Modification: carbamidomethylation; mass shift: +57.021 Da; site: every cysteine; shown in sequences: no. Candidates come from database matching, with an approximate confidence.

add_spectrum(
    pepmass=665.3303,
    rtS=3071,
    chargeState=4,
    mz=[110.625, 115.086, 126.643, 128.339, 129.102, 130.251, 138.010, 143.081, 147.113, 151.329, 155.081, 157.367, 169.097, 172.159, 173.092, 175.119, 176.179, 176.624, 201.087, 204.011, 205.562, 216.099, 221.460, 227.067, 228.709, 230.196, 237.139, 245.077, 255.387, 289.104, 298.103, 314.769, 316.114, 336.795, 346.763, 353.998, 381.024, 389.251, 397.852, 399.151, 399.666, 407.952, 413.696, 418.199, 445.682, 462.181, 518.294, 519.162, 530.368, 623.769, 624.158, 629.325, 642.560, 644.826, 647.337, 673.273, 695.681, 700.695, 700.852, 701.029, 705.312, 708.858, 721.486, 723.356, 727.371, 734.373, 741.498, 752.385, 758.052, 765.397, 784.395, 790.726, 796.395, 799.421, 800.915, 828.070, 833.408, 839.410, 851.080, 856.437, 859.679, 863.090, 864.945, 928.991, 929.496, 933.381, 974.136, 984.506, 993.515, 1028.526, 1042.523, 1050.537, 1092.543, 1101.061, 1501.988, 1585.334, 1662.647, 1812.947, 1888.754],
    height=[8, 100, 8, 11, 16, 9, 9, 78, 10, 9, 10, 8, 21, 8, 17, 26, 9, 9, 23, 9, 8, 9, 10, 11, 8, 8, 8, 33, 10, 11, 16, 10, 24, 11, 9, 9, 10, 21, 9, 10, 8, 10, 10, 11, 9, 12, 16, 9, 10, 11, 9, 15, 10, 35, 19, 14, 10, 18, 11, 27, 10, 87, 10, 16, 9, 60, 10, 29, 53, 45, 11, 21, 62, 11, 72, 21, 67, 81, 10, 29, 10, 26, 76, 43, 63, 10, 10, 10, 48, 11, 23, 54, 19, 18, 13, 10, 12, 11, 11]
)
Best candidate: AAEDATNEKQALQGEREGLEETLR
Reliability: 99%
Alternatives: n/a
Elemental formula: C108H180N34O44
Monoisotopic mass: 2657.2893 Da
Precursor mass error: +1.1 ppm
Share of listed intensity explained: 65%
Bonds covered: 17 of 23
From protein: Neurofilament light polypeptide (NEFL, P07196)
Position in protein: 149-172
Organism: Homo sapiens
Neutral mass: 2657.292 Da
Order not shown by the fragments: G14-L19, T22-L23
Marked peaks: 115.086: a2, 143.081: b2, 155.081: int. AT-H2O, 173.092: int. AT, 175.119: y1, 201.087: int. AE, 216.099: int. TN, 227.067: int. ED-H2O, 245.077: int. ED, 298.103: int. AED-H2O, 316.114: int. AED, 389.251: y3, 518.294: y4, 629.325: y5-H2O, 644.826: y11++, 647.337: y5, 673.273: b7, 700.695: y18+++, 701.029: y18+++ isotope, 708.858: y12++, 734.373: y19+++, 758.052: y20+++, 765.397: y13++, 796.395: y21+++, 799.421: y7-H2O, 800.915: y14++, 839.410: y22+++, 856.437: y15-NH3++, 863.090: y23+++, 864.945: y15++, 928.991: y16++, 929.496: y16++ isotope, 984.506: y17-H2O++, 993.515: y17++, 1050.537: y18++, 1092.543: y19-NH3++, 1101.061: y19++

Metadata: Sample species: Homo sapiens. Recorded for this sample: clinical group: histologically normal; time: adult; material: frontal cortex; extract: basic reversed-phase peptide fractionation; method: basic reversed-phase fractionation, LTQ Orbitrap Elite; fraction: 09. Ions fragmented via HCD.